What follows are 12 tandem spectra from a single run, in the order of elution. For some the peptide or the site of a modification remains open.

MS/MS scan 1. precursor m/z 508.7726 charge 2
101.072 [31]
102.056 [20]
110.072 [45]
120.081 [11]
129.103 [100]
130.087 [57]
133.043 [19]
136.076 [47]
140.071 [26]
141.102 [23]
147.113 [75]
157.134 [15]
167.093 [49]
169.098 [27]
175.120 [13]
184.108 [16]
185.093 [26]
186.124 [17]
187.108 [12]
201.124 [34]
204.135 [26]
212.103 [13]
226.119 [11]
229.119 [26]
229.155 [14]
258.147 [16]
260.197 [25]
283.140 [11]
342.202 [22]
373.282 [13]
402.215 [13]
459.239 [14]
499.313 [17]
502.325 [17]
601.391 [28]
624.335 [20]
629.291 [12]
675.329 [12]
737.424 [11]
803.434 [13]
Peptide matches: {"VNKDD[Carbamidomethyl]IQK": "doubtful", "VNKD[Carbamidomethyl]DIQK": "doubtful"}
Same sequence; the site is what is uncertain.
Labelled peaks (first sequence): 101.072 = Q immonium, 129.103 = y1-H2O, 130.087 = y1-NH3, 147.113 = y1, 186.124 = a2, 258.147 = y2-NH3, 402.215 = y6++, 459.239 = y7++, 629.291 = b5, 675.329 = y5, 803.434 = y6

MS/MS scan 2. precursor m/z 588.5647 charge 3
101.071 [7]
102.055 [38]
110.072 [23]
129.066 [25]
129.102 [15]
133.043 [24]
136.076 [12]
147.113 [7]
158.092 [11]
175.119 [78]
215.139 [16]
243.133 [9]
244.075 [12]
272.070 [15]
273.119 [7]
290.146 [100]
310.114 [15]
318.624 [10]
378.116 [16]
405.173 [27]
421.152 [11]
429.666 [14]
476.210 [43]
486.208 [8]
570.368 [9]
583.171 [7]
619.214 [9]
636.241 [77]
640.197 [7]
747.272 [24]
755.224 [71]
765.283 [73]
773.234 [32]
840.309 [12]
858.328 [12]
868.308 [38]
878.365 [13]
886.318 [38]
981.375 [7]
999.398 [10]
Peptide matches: {"EC[Carbamidomethyl]C[Propionamide]HGDLLEC[Carbamidomethyl]ADDR": "leaning"}
Labelled peaks: 102.055 = a1, 110.072 = H immonium, 133.043 = C(cam) immonium, 158.092 = y1-NH3, 175.119 = y1, 215.139 = internal-LE-CO, 243.133 = internal-LE, 272.070 = b2-H2O, 273.119 = y2-NH3, 290.146 = y2, 310.114 = y5-NH3++, 318.624 = y5++, 378.116 = b6-H2O++, 405.173 = y3, 476.210 = y4, 583.171 = b4-H2O, 619.214 = y5-NH3, 636.241 = y5, 640.197 = b5-H2O, 747.272 = y6-H2O, 755.224 = b6-H2O, 765.283 = y6, 773.234 = b6, 858.328 = a7, 868.308 = b7-H2O, 878.365 = y7, 886.318 = b7, 999.398 = b8

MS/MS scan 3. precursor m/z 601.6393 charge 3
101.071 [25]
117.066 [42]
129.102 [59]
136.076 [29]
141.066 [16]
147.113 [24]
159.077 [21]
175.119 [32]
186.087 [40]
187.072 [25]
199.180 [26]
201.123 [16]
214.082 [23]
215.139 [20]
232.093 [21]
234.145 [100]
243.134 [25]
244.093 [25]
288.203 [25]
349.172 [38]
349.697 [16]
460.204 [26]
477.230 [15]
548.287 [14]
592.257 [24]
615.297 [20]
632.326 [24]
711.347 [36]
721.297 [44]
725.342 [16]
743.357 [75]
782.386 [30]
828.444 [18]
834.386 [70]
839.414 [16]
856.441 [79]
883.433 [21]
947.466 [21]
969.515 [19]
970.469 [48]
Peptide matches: {"KLEEDQIILEDQN[Deamidated]SK": "confident"}
Labelled peaks: 101.071 = Q immonium, 129.102 = y1-H2O, 147.113 = y1, 215.139 = internal-LE-CO, 234.145 = y2, 243.134 = internal-LE, 244.093 = internal-DQ, 349.172 = y3, 460.204 = y4-NH3, 477.230 = y4, 592.257 = y5, 615.297 = b5, 721.297 = y6, 725.342 = b6-H2O, 743.357 = b6, 828.444 = a7, 834.386 = y7, 839.414 = b7-NH3, 856.441 = b7, 947.466 = y8

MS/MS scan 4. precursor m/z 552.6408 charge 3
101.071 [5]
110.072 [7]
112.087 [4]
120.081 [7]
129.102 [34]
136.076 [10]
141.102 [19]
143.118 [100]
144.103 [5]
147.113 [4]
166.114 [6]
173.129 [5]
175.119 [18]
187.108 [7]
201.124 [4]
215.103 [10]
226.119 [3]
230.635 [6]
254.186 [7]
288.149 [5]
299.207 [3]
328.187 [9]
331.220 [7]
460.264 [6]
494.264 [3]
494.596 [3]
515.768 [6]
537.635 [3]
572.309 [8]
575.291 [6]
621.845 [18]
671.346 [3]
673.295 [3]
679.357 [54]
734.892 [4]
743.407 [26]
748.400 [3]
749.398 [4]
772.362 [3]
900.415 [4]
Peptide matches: {"[Carbamidomethyl]-LKDVLLQVDDERR": "fairly confident"}
Labelled peaks: 101.071 = Q immonium, 112.087 = R-NH3 immonium, 141.102 = b2-H2O++, 143.118 = a1, 166.114 = y2++, 175.119 = y1, 187.108 = internal-DV-CO, 215.103 = internal-DV, 230.635 = y3++, 288.149 = y4++, 299.207 = b2, 328.187 = internal-DVL, 331.220 = y2, 460.264 = y3, 515.768 = y8++, 572.309 = y9++, 575.291 = y4, 621.845 = y10++, 673.295 = y5-NH3, 679.357 = y11++, 734.892 = y12-NH3++, 743.407 = y12++, 772.362 = y6-NH3, 900.415 = y7-NH3

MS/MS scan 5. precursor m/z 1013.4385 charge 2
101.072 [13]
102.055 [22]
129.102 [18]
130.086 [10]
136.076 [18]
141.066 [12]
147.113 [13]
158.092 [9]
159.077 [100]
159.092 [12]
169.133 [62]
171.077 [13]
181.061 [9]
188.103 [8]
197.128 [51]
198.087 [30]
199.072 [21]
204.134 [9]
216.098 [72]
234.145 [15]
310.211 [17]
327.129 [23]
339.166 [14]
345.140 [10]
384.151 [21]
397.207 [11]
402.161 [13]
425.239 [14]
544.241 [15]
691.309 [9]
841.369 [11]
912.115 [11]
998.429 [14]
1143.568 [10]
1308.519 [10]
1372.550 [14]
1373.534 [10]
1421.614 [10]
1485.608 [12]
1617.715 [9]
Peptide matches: {"NTEPVLDSD[Carbamidomethyl]GSYFM[Oxidation]YSK": "tentative", "NTEPVLD[Carbamidomethyl]SDGSYFM[Oxidation]YSK": "doubtful"}
Same sequence; the site is what is uncertain.
Labelled peaks (first sequence): 102.055 = E immonium, 129.102 = y1-H2O, 130.086 = y1-NH3, 136.076 = Y immonium, 147.113 = y1, 188.103 = a2, 198.087 = b2-H2O, 199.072 = b2-NH3, 216.098 = b2, 234.145 = y2, 310.211 = internal-PVL, 327.129 = b3-H2O, 345.140 = b3, 397.207 = y3, 425.239 = internal-PVLD, 544.241 = y4, 691.309 = y5, 841.369 = y14++, 998.429 = y8, 1372.550 = y11, 1421.614 = y12-CH4SO, 1485.608 = y12

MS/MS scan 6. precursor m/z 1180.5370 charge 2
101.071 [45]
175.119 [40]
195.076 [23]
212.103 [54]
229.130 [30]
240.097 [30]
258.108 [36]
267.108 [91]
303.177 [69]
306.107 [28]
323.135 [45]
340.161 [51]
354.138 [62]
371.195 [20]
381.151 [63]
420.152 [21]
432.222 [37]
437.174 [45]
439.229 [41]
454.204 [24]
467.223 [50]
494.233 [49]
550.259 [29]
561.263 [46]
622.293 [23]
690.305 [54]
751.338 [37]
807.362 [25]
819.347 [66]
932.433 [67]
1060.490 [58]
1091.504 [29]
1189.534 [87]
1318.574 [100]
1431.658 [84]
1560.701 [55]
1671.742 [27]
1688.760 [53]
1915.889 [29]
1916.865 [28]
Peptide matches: {"M[Carbamidomethyl]QQNIQELEEQLEEEEGAR": "tentative", "[Carbamidomethyl]-MQQNIQELEEQLEEEEGAR": "doubtful"}
Same sequence; the site is what is uncertain.
Labelled peaks (first sequence): 101.071 = Q immonium, 175.119 = y1, 229.130 = y2-NH3, 240.097 = internal-QE-H2O, 258.108 = internal-QE, 303.177 = y3, 371.195 = internal-IQE, 432.222 = y4, 561.263 = y5, 690.305 = y6, 819.347 = y7, 932.433 = y8, 1060.490 = y9, 1189.534 = y10, 1318.574 = y11, 1431.658 = y12, 1560.701 = y13, 1671.742 = y14-NH3, 1688.760 = y14, 1915.889 = y16

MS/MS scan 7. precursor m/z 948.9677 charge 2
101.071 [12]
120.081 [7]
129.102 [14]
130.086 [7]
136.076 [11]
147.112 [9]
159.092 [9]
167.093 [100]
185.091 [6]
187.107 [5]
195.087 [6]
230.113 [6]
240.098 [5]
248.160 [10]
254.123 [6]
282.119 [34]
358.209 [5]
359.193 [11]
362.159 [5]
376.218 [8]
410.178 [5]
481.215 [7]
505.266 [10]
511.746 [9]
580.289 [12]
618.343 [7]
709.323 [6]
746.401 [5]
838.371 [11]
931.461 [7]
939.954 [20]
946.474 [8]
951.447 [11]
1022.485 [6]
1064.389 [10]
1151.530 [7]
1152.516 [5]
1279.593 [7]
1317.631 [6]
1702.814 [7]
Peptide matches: {"H[Carbamidomethyl]SQAVEELAEQLEQTK": "leaning", "[Carbamidomethyl]-HSQAVEELAEQLEQTK": "doubtful"}
Same sequence; the site is what is uncertain.
Labelled peaks (first sequence): 101.071 = Q immonium, 129.102 = y1-H2O, 130.086 = y1-NH3, 147.112 = y1, 167.093 = a1, 230.113 = internal-QT, 248.160 = y2, 254.123 = a2, 282.119 = b2, 358.209 = y3-H2O, 359.193 = y3-NH3, 376.218 = y3, 410.178 = b3, 481.215 = b4, 505.266 = y4, 511.746 = b9++, 580.289 = b5, 618.343 = y5, 709.323 = b6, 746.401 = y6, 838.371 = b7, 939.954 = precursor-H2O++, 946.474 = y8, 951.447 = b8, 1022.485 = b9, 1151.530 = b10, 1279.593 = b11, 1317.631 = y11

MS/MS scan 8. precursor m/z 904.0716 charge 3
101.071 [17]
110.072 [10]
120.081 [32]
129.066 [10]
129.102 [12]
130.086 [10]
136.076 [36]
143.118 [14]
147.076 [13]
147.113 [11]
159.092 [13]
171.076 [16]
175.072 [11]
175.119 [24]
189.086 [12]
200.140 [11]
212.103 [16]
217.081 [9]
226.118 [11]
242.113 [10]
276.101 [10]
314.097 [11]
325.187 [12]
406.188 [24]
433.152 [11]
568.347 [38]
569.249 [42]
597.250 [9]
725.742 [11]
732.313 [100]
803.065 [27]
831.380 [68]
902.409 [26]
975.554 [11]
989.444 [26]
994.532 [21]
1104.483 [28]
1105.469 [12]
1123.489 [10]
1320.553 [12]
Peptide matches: {"SSTTAYM[Oxidation]QLSSLTSEDSAVYYC[Carbamidomethyl]AR as its M+3 isotope": "leaning", "SSSTTYM[Oxidation]QLASLTSEDSAVYYC[Carbamidomethyl]AR as its M+3 isotope": "doubtful"}
Another sequence also explains some of the peaks.
Labelled peaks (first sequence): 101.071 = Q immonium, 136.076 = Y immonium, 147.076 = a2, 171.076 = internal-ST-H2O, 175.072 = b2, 175.119 = y1, 189.086 = internal-ST, 217.081 = internal-SE, 276.101 = internal-M[Oxidation]Q, 406.188 = y3, 569.249 = y4, 732.313 = y5, 831.380 = y6, 902.409 = y7, 989.444 = y8, 1104.483 = y9, 1320.553 = y11

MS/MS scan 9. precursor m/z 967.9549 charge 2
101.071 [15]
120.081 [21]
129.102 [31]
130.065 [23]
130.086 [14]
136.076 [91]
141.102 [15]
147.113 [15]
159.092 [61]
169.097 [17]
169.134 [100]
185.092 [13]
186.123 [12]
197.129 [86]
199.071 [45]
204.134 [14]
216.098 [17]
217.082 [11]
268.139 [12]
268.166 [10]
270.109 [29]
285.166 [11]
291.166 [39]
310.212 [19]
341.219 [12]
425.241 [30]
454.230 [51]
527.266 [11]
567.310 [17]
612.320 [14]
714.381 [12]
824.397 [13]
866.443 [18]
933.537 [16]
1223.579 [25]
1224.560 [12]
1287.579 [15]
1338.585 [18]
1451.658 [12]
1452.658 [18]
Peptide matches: no reliable match

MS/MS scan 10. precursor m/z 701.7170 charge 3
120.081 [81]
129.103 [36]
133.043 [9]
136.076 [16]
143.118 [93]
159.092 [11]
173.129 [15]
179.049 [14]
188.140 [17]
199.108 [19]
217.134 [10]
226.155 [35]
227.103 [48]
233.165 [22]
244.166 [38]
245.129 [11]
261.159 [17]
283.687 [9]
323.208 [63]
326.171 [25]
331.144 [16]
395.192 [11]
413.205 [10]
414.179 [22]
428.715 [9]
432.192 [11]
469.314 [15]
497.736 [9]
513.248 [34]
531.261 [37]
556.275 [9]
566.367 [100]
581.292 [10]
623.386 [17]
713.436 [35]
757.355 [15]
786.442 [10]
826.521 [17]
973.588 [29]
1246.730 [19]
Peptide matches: {"PC[Carbamidomethyl]PAPPVAGPSVFLFPPKPK": "fairly confident"}
Labelled peaks: 120.081 = F immonium, 129.103 = y1-H2O, 133.043 = C(cam) immonium, 226.155 = y2-H2O, 244.166 = y2, 283.687 = y5++, 323.208 = internal-PPK, 469.314 = y4, 566.367 = y5, 713.436 = y6, 826.521 = y7, 973.588 = y8

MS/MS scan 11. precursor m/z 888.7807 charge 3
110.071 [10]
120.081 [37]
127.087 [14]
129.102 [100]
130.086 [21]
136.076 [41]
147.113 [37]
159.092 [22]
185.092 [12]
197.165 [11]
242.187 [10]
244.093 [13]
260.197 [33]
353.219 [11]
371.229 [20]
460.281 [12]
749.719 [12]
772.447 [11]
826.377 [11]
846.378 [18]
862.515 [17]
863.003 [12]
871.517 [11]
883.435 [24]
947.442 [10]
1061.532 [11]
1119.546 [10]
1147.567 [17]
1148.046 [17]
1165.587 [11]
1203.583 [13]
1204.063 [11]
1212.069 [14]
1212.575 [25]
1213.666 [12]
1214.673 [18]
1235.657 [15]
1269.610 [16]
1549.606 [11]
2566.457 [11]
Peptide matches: {"KLEGDSTDLNDQIAELQAQIAELK and a sodium ion in place of a proton (+21.982 Da), position not fixed by the fragments": "tentative"}
Labelled peaks: 129.102 = y1-H2O, 130.086 = y1-NH3, 147.113 = y1, 242.187 = b2, 260.197 = y2, 353.219 = b3-H2O, 371.229 = b3, 460.281 = y4, 772.447 = y7, 826.377 = b15++, 846.378 = b8, 1061.532 = y19++, 1147.567 = y21++, 1203.583 = y22-NH3++, 1212.069 = y22++, 1212.575 = y22++ isotope, 1235.657 = y11

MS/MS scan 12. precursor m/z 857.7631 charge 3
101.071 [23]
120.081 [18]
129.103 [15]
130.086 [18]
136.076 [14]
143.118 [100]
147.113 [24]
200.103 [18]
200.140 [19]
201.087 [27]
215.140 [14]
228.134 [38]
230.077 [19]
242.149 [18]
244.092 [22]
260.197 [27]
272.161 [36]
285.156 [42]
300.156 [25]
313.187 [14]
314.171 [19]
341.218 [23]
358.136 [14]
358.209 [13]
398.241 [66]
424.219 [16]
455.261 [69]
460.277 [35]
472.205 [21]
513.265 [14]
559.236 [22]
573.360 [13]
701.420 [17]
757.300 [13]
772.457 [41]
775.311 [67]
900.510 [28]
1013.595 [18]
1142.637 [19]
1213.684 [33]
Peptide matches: {"[Carbamidomethyl]-LEGDSTDLNDQIAELQAQIAELK": "tentative", "LE[Carbamidomethyl]GDSTDLNDQIAELQAQIAELK": "doubtful"}
Same sequence; the site is what is uncertain.
Labelled peaks (first sequence): 101.071 = Q immonium, 129.103 = y1-H2O, 130.086 = y1-NH3, 143.118 = a1, 147.113 = y1, 200.103 = internal-QA, 200.140 = internal-LN-CO, 201.087 = internal-AE, 228.134 = internal-LN, 230.077 = internal-ND, 242.149 = internal-QI, 244.092 = internal-DQ, 260.197 = y2, 272.161 = a2, 300.156 = b2, 313.187 = internal-QIA, 314.171 = internal-IAE, 358.136 = internal-NDQ, 460.277 = y4, 472.205 = b4, 559.236 = b5, 573.360 = y5, 701.420 = y6, 757.300 = b7-H2O, 772.457 = y7, 775.311 = b7, 900.510 = y8, 1013.595 = y9, 1142.637 = y10, 1213.684 = y11

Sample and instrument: The enzyme used for digestion was trypsin. Instrument: Q Exactive HF; fragmentation: HCD.